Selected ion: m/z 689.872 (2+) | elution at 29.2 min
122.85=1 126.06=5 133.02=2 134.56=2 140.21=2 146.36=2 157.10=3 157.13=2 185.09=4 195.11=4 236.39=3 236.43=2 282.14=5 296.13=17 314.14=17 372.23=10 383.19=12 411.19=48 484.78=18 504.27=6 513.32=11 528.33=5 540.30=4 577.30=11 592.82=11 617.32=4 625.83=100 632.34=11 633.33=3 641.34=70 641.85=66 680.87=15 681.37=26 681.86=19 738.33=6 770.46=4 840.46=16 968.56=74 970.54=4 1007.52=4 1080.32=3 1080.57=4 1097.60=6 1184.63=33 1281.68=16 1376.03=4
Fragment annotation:
372.23,y3 +PQK
528.33,y4 +R
770.46,y6 +EI
968.56,y8 +PT
484.78,y8++
1097.60,y9 +E
1184.63,y10 +S
592.82,y10++
1281.68,y11 +P
641.34,y11++
195.11,b2 +PP
282.14,b3 +S
411.19,b4 +E
738.33,b7 +PTE
1007.52,b9 +IR
504.27,b9++
1080.57,y9-NH3
540.30,y9-H2O++
632.34,y11-H2O++
383.19,a4
680.87,parent-H2O++
681.37,parent-NH3++
157.10,internal-PS-CO
185.09,internal-PS
296.13,internal-PSE-H2O
314.14,internal-PSE
Rank 1: PPSEPTEIRPQK 99%
Elemental formula: C60H99N17O20; Theoretical neutral mass: 1377.7252 Da; Source protein: Oxysterols receptor LXR-alpha (NR1H3, Q13133); Position in protein: 72-83

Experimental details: organism=Homo sapiens. How were the ions fragmented? By HCD.